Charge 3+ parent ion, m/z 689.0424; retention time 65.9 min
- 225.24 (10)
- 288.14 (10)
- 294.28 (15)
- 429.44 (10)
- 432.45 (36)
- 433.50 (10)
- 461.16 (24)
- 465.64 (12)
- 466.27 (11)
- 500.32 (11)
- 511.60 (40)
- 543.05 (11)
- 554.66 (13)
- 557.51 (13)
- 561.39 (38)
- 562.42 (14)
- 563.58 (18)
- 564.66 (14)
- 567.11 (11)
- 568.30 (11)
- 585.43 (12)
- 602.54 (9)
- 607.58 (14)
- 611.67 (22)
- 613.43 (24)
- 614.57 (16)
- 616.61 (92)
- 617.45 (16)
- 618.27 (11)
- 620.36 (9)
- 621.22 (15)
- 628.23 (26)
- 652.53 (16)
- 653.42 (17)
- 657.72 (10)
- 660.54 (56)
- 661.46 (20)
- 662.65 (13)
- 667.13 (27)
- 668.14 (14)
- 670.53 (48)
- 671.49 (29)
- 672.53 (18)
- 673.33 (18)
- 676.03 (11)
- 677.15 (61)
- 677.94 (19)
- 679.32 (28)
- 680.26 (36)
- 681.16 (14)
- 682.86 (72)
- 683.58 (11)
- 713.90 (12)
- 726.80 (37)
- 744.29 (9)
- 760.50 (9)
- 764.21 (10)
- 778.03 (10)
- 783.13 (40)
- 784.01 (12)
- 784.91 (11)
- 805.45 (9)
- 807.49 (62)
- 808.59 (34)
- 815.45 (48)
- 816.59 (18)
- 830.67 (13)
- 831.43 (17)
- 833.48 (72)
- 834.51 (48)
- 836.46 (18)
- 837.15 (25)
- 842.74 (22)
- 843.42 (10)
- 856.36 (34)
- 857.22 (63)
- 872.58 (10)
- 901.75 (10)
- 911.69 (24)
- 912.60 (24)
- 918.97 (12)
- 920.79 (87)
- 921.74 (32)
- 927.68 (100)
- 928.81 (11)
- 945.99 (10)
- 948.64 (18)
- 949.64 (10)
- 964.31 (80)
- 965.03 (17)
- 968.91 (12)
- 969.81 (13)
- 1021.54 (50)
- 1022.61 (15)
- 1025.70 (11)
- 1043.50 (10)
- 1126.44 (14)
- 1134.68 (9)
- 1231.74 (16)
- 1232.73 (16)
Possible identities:
1. HSQFIGYPITLFVEKER isolated at M+1 (0.90)
2. KFLLLM[Oxidation]ASTSAC[Carbamidomethyl]YKLFR (0.05)
Mods: none; Molecular formula: C97H146N24O26; Explained intensity: 47%
Fragment assignments for the first candidate:
432.45  y(3)
561.39  y(4)
660.54  y(5)
807.49  y(6)
1021.54  y(8)
511.60  y(8)++
1134.68  y(9)
568.30  y(9)++
1231.74  y(10)
616.61  y(10)++
726.80  y(12)++
783.13  y(13)++
856.36  y(14)++
964.31  y(16)++
225.24  b(2)
500.32  b(4)
613.43  b(5)
670.53  b(6)
833.48  b(7)
1043.50  b(9)
652.53  b(6)-H2O
653.42  b(6)-NH3
920.79  y(7) or y(15)++
682.86  parent-H2O+++
433.50  y(3) isotope
562.42  y(4) isotope
661.46  y(5) isotope
808.59  y(6) isotope
834.51  b(7) isotope
1022.61  y(8) isotope
1232.73  y(10) isotope

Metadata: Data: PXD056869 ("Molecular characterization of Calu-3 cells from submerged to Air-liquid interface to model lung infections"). Sample source (organism): Homo sapiens. Calu-3 lung epithelial cells were grown submerged (non-polarized) or at air-liquid interface (polarized) and profiled by label-free proteomics. The study asks which pathways differ between the two culture conditions and how polarization affects SARS-CoV-2 susceptibility. Cells lysed in 8 M urea, sonicated, reduced with DTT, alkylated with IAA, trypsin digested, C18 desalted. EASY-Spray C18 50 cm nLC1000, 80 min gradient, Orbitrap Velos, CID top 20 DDA. Sample conditions: strain: Calu-3; material: lung epithelial cells. Proteins were proteolysed with trypsin. The measurements used LTQ Orbitrap Velos as the mass spectrometer and CID for fragmentation. Fragment masses are of low resolution, good to about 0.5 m/z.